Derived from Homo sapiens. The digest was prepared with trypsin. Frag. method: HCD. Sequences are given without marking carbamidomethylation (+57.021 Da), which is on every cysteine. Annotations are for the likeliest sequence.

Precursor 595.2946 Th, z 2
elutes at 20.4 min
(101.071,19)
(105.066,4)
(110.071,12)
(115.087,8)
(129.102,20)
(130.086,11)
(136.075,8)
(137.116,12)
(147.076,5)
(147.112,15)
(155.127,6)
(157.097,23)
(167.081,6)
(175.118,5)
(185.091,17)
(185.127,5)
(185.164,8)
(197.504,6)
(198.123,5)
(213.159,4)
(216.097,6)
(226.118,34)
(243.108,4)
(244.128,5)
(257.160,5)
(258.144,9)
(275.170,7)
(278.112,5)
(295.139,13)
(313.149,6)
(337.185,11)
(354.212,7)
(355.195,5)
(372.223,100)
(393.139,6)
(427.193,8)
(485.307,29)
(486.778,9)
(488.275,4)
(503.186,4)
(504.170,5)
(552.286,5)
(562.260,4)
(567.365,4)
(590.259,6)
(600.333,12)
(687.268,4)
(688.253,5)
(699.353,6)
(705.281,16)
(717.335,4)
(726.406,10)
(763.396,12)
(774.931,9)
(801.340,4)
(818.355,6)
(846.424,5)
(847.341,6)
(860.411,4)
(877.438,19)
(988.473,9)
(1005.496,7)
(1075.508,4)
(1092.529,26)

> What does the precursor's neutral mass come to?
The calculation (m/z − 1.00728) × 2 returns 1188.575 Da.

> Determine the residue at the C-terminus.
K, lysine.

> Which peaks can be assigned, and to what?
y1 at 147.112, y2 at 275.170, y3 at 372.223, y4 at 485.307, y5 at 600.333, y6 at 763.396, y7 at 877.438, y8 at 1005.496, y9 at 1092.529, b2 at 185.091, b3 at 313.149, b4 at 427.193, b5 at 590.259, b6 at 705.281, y1-H2O at 129.102, y1-NH3 at 130.086, y2-H2O at 257.160, y2-NH3 at 258.144, y3-H2O at 354.212, y3-NH3 at 355.195, y7-NH3 at 860.411, y8-NH3 at 988.473, y9-NH3 at 1075.508, b2-H2O at 167.081, b3-H2O at 295.139, b6-H2O at 687.268, b6-NH3 at 688.253, b7-NH3 at 801.340, a2 at 157.097, a5 at 562.260, int. PQ-CO at 198.123, int. SQ at 216.097, int. PQ at 226.118, int. QN at 243.108, int. NY at 278.112, int. NYD at 393.139, immonium Q at 101.071, immonium Y at 136.075

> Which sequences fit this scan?
  PSQNYDLPQK, very high, 99%

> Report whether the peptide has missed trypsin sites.
Count: 0.

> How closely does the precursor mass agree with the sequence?
The calculated value is m/z 595.2960, and the resulting error is -2.4 ppm.

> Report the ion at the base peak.
m/z 372.223 is labelled y3, which refers to the last 3 residues (PQK), charge 1+.